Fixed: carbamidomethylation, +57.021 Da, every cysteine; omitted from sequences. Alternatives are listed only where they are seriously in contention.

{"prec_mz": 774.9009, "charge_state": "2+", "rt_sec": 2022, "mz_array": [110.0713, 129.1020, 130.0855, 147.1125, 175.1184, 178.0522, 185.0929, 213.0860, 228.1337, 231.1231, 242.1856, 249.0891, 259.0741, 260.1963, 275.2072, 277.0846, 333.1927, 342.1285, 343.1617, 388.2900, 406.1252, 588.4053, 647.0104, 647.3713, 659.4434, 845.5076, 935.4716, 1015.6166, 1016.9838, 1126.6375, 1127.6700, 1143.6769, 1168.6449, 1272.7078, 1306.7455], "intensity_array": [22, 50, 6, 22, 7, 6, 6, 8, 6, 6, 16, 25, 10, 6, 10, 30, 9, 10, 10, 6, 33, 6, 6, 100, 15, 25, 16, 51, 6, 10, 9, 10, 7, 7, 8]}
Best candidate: M(+15.99)EEQGLADASLLKK
Estimated confidence: near certain
Chemical formula: C65H113N17O24S
Calculated mass: 1547.7865 Da
Precursor error: +0.5 ppm
Matched intensity: 60%
Protein match: Ataxin-10 (ATXN10, Q9UBB4)
Position in protein: 439-452
Organism: Homo sapiens
Precursor neutral mass: 1547.787 Da
Order not shown by the fragments: M1-E2, G5-L6, A7-D8, S10-L11
Assigned peaks: y1-H2O = 129.10, y1-NH3 = 130.09, y1 = 147.11, b2-CH4SO = 213.09, int. LK = 242.19, a2 = 249.09, b2-H2O = 259.07, y2 = 275.21, b2 = 277.08, b3-CH4SO = 342.13, y3 = 388.29, b3 = 406.13, y5 = 588.41, y6 = 659.44, y8 = 845.51, y10 = 1015.62, y11-NH3 = 1126.64, y11 = 1143.68, y12 = 1272.71

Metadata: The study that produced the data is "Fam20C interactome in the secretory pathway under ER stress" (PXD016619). Organism: Homo sapiens. Sample conditions: strain: HepG2; material: cells; genotype: FLAG-tagged Fam20C overexpression; extract: anti-FLAG immunoprecipitation, in-gel digest. Enzymatic digestion was performed using trypsin. Spectra were recorded on Q Exactive using HCD fragmentation.